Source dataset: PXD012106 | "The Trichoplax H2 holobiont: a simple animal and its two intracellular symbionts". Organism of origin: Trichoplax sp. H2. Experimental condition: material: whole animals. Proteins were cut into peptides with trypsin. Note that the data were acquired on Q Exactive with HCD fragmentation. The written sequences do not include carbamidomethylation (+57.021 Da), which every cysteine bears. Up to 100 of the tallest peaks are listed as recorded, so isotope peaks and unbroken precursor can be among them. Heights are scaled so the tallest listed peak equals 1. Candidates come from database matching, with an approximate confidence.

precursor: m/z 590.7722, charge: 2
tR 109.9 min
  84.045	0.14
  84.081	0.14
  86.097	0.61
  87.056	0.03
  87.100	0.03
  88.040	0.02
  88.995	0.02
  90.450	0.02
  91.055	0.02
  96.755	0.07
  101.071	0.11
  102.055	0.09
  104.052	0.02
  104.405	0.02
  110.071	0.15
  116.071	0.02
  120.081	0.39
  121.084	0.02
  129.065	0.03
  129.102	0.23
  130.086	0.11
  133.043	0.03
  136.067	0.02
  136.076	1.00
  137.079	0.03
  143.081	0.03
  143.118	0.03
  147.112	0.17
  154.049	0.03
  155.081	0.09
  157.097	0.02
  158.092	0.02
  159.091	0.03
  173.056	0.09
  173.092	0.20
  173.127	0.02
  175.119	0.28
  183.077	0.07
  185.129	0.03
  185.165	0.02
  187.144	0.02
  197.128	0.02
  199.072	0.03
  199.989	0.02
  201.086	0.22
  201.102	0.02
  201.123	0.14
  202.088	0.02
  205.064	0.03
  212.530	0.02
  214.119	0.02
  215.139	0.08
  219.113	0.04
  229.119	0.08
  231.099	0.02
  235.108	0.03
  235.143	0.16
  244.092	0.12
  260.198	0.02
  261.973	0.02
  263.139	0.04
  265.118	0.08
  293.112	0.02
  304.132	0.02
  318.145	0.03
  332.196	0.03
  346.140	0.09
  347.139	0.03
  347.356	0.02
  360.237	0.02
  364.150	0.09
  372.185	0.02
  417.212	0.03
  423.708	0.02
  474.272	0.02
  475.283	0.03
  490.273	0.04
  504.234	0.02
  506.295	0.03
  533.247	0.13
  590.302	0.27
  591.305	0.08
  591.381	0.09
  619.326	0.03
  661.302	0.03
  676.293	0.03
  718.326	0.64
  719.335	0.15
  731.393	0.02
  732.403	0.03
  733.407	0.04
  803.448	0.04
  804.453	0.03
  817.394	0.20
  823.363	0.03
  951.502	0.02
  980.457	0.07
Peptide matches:
#1 EAYVGQGWDR: 99%
Chemical formula: C52H73N15O17; Explained intensity: 50%; Bonds covered: 6 of 9; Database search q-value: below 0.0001
Matched peaks: {"175.119": "y_1+", "533.247": "y_4+", "661.302": "y_5+", "718.326": "y_6+", "817.394": "y_7+", "980.457": "y_8+", "201.086": "b_2+", "364.150": "b_3+", "158.092": "y_1-NH3+", "183.077": "b_2-H2O+", "346.140": "b_3-H2O+", "102.055": "a_1+", "173.092": "a_2+", "129.102": "internal VG-CO", "157.097": "internal VG", "235.108": "internal AY", "235.143": "internal YV-CO", "263.139": "internal YV", "84.045": "imm(E-H2O)", "88.040": "imm(D)", "101.071": "imm(Q)", "136.076": "imm(Y)", "159.091": "imm(W)", "137.079": "imm(Y) M+1", "202.088": "b_2+ M+1", "719.335": "y_6+ M+1"}